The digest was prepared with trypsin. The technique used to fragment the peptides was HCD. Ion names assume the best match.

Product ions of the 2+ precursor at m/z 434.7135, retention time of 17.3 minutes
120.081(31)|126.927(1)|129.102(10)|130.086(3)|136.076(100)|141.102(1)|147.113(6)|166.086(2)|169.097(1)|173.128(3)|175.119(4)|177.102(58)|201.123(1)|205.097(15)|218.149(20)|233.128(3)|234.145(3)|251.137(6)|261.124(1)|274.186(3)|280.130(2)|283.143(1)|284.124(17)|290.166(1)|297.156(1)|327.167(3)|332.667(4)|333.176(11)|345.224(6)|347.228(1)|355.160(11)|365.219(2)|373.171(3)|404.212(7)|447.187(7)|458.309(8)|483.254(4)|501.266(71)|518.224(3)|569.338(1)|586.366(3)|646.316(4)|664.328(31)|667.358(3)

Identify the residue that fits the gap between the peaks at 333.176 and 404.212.
A gap of 71.036 fits alanine (A), residue mass 71.037.

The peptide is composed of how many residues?
It contains 8 residues.

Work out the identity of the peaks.
- 136.076: immonium Y
- 501.266: y5
- 177.102: a2
- 664.328: y6
- 120.081: immonium F
- 218.149: y2
- 284.124: int(PAD)
- 205.097: b2
- 355.160: int(PADA)
- 333.176: y3
- 129.102: y1-H2O
- 404.212: y4
- 447.187: int(YPAD)
- 251.137: y5²⁺
- 147.113: y1
- 332.667: y6²⁺
- 646.316: y6-H2O
- 483.254: y5-H2O
- 130.086: y1-NH3
- 233.128: int(YP-CO)
- 169.097: int(PA)
- 141.102: int(PA-CO)
- 201.123: y2-NH3
- 261.124: int(YP)

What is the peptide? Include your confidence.
- GFYPADAK (prob. 99%)

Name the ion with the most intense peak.
m/z 136.076 represents immonium Y, namely the immonium ion of tyrosine.

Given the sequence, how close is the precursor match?
From the calculated m/z, 434.7136, an error of -0.3 ppm follows.

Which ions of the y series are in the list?
y1, y2, y3, y4, y5 and y6.

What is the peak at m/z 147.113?
The peak at m/z 147.113 is the ion y1, which here means the last residue (K), charge 1+.